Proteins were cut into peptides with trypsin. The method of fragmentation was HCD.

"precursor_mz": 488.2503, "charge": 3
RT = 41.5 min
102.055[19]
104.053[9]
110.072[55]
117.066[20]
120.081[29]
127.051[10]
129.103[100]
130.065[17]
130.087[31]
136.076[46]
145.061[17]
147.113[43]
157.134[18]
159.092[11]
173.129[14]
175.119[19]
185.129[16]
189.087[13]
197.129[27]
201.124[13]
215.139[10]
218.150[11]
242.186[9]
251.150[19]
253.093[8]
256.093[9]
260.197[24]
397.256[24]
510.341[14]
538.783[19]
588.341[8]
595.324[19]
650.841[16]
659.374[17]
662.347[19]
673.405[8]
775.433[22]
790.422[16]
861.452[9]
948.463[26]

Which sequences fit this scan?
GSELKDC(+57.02)YIHLK
Reliability: confident, 99%
Lower-ranked matches: none

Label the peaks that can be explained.
| m/z | ion |
|---|---|
| 102.055 | Imm-E |
| 110.072 | Imm-H |
| 117.066 | a(2) |
| 127.051 | b(2)-H2O |
| 129.103 | y(1)-H2O |
| 130.087 | y(1)-NH3 |
| 136.076 | Imm-Y |
| 145.061 | b(2) |
| 147.113 | y(1) |
| 242.186 | y(2)-H2O |
| 251.150 | int(IH) |
| 256.093 | b(3)-H2O |
| 260.197 | y(2) |
| 397.256 | y(3) |
| 510.341 | y(4) |
| 538.783 | y(8)++ |
| 595.324 | y(9)++ |
| 650.841 | y(10)-H2O++ |
| 673.405 | y(5) |
| 948.463 | y(7) |

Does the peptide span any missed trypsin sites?
1 skipped, after K5.